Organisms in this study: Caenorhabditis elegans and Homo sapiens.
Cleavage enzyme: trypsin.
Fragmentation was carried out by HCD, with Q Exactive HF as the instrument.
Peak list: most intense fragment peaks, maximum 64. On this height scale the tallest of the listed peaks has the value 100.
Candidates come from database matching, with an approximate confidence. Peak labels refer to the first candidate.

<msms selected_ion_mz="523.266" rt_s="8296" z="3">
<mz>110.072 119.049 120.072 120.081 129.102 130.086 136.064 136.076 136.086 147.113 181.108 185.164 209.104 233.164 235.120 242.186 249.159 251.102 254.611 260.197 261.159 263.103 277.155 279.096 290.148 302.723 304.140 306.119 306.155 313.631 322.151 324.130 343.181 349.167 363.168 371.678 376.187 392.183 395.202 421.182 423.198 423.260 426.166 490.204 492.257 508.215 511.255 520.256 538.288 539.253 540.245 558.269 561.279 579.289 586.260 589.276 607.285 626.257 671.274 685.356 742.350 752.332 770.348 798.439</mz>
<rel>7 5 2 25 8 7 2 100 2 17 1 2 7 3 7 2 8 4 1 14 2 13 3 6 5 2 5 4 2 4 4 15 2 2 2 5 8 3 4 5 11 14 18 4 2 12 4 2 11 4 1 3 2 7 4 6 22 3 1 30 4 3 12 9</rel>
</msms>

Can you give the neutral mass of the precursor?
Mass (neutral) 1566.776 Da, computed as (m/z − 1.00728) × 3.

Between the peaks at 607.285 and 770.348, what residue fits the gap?
Between the peaks lies a gap of 163.063, matching tyrosine (Y), for which the residue mass is 163.063.

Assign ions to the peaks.
Imm-Y = 136.08 | y5 = 685.36 | Imm-F = 120.08 | b6 = 607.29 | internal FDY = 426.17 | y1 = 147.11 | internal HAD = 324.13 | y2 = 260.20 | y3 = 423.26 | internal FD = 263.10 | b5 = 508.22 | b7 = 770.35 | y4 = 538.29 | internal HADV = 423.20 | y6 = 798.44 | y1-H2O = 129.10 | internal YI-CO = 249.16 | internal IFD = 376.19 | internal PH = 235.12 | Imm-H = 110.07 | a6 = 579.29 | y1-NH3 = 130.09 | internal HA = 209.10 | internal DY = 279.10 | b6-H2O = 589.28 | internal PHAD = 421.18 | internal DY-CO = 251.10 | b5-H2O = 490.20 | b3 = 322.15 | a7 = 742.35 | internal YIFD = 539.25 | internal YI = 277.16 | b7-H2O = 752.33 | internal IF-CO = 233.16 | internal DYL = 392.18 | internal IF = 261.16 | y2-H2O = 242.19 | y5++ = 343.18 | internal PHADV = 520.26 | internal PHA = 306.16 | internal HA-CO = 181.11 | b5++ = 254.61

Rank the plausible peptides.
SPHADVYIFDYLK (near certain, 99%)

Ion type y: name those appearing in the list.
y1, y2, y3, y4, y5 and y6.